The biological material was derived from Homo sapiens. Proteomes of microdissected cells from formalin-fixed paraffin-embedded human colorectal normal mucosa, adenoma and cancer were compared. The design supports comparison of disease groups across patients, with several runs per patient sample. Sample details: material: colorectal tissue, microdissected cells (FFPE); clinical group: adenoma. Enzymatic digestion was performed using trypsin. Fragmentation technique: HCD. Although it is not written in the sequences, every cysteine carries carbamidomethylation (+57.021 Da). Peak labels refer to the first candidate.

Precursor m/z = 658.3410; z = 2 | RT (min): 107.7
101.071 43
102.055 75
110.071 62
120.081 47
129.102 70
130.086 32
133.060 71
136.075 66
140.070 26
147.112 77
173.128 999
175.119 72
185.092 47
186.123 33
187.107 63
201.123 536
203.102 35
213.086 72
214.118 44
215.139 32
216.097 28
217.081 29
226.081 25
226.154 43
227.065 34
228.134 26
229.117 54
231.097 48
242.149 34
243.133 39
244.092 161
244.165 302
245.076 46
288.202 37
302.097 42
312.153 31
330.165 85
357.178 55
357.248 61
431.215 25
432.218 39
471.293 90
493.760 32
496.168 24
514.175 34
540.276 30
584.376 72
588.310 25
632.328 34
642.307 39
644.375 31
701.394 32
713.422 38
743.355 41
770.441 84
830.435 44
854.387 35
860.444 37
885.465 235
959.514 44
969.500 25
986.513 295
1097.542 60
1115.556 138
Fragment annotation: 147.112 (y1), 244.165 (y2), 357.248 (y3), 471.293 (y4), 584.376 (y5), 713.422 (y6), 770.441 (y7), 885.465 (y8), 986.513 (y9), 493.760 (y9^2), 1115.556 (y10), 201.123 (b2), 330.165 (b3), 431.215 (b4), 129.102 (y1-18), 130.086 (y1-17), 226.154 (y2-18), 1097.542 (y10-18), 312.153 (b3-18), 173.128 (a2), 203.102 (internal ET-28), 213.086 (internal ET-18), 215.139 (internal LE-28), 217.081 (internal TN[Deamidated]), 228.134 (internal IN), 231.097 (internal ET), 243.133 (internal LE), 302.097 (internal N[Deamidated]GE), 357.178 (internal EIN), 102.055 (imm(E))
Best match: SLETN[Deamidated]GEINLPK
Confidence in the match: 0.99
Runners-up: none
PTMs: deamidation on N5
Calculated mass: 1314.6667 Da
Error: +0.6 ppm
Species: Homo sapiens
Residues whose order the peaks leave open: S1-L2